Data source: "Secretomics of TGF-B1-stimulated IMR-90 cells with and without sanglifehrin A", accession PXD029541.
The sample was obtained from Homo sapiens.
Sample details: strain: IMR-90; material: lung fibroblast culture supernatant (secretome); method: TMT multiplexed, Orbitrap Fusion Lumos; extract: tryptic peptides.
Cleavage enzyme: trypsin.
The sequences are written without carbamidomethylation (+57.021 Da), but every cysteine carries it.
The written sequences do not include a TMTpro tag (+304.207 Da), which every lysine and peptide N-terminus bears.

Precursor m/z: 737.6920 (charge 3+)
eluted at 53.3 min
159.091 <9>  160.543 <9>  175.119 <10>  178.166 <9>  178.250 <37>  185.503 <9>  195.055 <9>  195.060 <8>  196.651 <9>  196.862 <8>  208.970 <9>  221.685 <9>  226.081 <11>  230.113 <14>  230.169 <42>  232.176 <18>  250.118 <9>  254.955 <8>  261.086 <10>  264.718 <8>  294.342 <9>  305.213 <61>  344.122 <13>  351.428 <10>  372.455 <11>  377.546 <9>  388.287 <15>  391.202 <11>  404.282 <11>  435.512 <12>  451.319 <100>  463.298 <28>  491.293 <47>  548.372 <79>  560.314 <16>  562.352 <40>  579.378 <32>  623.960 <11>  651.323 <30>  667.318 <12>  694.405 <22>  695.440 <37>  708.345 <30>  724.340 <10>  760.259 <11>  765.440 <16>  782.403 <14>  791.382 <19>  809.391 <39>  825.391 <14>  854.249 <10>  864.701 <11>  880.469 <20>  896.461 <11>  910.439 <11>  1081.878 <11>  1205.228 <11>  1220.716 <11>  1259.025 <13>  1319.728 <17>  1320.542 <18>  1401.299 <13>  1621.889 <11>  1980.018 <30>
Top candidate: not identified